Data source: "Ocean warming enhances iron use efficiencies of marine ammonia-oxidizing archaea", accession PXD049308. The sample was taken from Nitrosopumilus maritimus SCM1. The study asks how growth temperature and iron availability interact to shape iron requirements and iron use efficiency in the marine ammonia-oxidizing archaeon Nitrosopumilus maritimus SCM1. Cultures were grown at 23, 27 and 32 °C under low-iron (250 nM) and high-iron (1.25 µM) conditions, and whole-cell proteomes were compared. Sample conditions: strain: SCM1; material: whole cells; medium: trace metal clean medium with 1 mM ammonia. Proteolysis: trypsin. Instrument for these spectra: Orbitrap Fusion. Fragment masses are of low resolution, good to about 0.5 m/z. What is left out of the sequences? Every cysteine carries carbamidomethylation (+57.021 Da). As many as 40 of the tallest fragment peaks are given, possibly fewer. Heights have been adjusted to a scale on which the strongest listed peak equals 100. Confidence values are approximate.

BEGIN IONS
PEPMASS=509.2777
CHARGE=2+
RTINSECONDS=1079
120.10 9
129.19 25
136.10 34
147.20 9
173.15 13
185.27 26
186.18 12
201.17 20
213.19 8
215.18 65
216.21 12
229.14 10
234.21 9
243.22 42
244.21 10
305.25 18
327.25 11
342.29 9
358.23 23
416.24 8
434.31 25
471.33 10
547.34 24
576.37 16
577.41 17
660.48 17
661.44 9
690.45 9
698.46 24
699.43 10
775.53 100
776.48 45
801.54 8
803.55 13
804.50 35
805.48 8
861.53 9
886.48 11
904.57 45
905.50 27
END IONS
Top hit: LEDLIEASK
Posterior probability: 99%
Formula: C44H76N10O17
Precursor error: +1.8 ppm
Explained intensity: 61%
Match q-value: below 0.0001
Source protein: 3-isopropylmalate dehydratase (Nmar_0422, A9A5B9)
Location: 355-363
Protein's organism: Nitrosopumilus maritimus
Precursor neutral mass: 1016.541 Da
Annotation: 147.20 [y1] | 234.21 [y2] | 305.25 [y3] | 434.31 [y4] | 547.34 [y5] | 660.48 [y6] | 775.53 [y7] | 904.57 [y8] | 243.22 [b2] | 358.23 [b3] | 471.33 [b4] | 129.19 [y1-H2O] | 416.24 [y4-H2O] | 886.48 [y8-H2O] | 215.18 [a2] | 661.44 [y6 13C] | 776.48 [y7 13C] | 905.50 [y8 13C]